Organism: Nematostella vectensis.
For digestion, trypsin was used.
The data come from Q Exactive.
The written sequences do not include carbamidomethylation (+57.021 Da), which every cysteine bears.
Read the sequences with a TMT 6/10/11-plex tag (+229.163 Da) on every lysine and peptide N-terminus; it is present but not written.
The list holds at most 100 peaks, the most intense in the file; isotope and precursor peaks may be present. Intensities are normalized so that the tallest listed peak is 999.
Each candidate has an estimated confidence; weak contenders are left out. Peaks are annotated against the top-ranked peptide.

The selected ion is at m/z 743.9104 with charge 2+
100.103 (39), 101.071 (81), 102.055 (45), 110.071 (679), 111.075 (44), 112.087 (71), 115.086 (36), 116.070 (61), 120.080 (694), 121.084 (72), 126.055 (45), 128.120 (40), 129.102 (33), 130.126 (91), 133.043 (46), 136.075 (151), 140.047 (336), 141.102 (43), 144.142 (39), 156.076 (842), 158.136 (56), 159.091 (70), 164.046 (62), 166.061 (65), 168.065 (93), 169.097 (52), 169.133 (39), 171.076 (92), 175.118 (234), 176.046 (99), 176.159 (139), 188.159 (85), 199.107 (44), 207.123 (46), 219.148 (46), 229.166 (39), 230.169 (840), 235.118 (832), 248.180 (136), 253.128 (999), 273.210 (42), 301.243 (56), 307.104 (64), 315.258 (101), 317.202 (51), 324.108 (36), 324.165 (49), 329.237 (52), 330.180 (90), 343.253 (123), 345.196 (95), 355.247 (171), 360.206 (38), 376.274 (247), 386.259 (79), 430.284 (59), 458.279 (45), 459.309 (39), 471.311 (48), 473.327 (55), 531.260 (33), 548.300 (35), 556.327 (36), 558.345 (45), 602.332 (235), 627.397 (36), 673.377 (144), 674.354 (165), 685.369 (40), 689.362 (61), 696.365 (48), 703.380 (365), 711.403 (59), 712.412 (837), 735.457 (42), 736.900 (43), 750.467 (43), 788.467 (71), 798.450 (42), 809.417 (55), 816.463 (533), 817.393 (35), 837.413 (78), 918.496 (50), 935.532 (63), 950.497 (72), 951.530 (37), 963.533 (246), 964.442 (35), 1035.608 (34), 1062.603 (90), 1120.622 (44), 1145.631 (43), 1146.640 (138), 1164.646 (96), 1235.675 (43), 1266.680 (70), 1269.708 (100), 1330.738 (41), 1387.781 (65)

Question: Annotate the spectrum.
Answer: 156.076 [y1] | 253.128 [y2] | 324.165 [y3] | 343.253 [b1] | 430.284 [b2] | 602.332 [b4] | 703.380 [b5] | 816.463 [b6] | 963.533 [b7] | 1062.603 [b8] | 235.118 [y2-H2O] | 685.369 [b5-H2O] | 798.450 [b6-H2O] | 1145.631 [b9-H2O] | 315.258 [a1] | 459.309 [a3] | 788.467 [a6] | 935.532 [a7] | 110.071 [imm. H] | 120.080 [imm. F] | 230.169 [intact tag] | 111.075 [imm. H isotope] | 121.084 [imm. F isotope]

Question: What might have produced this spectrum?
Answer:
1. ISGDTIFVTAPH (99%)

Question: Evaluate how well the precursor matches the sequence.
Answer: Expected m/z 743.9088; deviation +2.2 ppm.

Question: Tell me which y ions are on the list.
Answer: y1, y2 and y3.